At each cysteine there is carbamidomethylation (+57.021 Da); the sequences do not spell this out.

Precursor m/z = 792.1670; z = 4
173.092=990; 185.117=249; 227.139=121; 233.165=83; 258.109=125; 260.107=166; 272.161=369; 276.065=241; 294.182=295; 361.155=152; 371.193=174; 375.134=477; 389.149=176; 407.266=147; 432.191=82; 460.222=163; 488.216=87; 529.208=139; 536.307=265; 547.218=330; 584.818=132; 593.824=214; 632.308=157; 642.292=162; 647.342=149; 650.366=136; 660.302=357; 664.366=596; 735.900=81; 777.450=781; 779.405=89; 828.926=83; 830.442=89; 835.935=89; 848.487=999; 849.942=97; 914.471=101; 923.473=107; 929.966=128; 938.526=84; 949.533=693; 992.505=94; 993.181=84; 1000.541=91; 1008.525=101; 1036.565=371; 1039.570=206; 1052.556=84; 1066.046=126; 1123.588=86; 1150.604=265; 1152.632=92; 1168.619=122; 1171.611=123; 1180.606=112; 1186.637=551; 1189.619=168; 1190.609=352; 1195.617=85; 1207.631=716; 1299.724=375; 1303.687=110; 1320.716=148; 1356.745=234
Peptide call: TAVCDIPPRGLKMSATFIGNSTAIQELFK
Conf.: 0.99
Mods: only the fixed ones
Elemental formula: C140H229N37O42S2
Mass error: +0.8 ppm
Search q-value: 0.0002
Residues the ladder does not order: T1-A2, P7-L11, K12-T16, F28-K29
Fragment annotation: 294.182 = y_2+ | 407.266 = y_3+ | 536.307 = y_4+ | 664.366 = y_5+ | 777.450 = y_6+ | 848.487 = y_7+ | 949.533 = y_8+ | 1036.565 = y_9+ | 1150.604 = y_10+ | 1207.631 = y_11+ | 1320.716 = y_12+ | 173.092 = b_2+ | 272.161 = b_3+ | 432.191 = b_4+ | 547.218 = b_5+ | 660.302 = b_6+ | 1180.606 = b_11+ | 849.942 = b_16++ | 923.473 = b_17++ | 1008.525 = b_19++ | 647.342 = y_5-NH3+ | 1189.619 = y_11-H2O+ | 1190.609 = y_11-NH3+ | 1303.687 = y_12-NH3+ | 529.208 = b_5-H2O+ | 642.292 = b_6-H2O+ | 992.505 = b_9-H2O+ | 914.471 = b_17-H2O++ | 632.308 = a_6+ | 258.109 = QE internal | 260.107 = VC internal | 276.065 = CD internal | 371.193 = IQE internal | 375.134 = VCD internal | 389.149 = CDI internal | 488.216 = VCDI internal

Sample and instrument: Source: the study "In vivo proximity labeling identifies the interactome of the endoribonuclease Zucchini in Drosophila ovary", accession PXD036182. Species: Drosophila melanogaster. Experimental condition: material: ovary; extract: streptavidin-enriched biotinylated peptides. The digesting enzyme was trypsin. Peptides were fragmented with HCD and the spectra were recorded on Orbitrap Eclipse.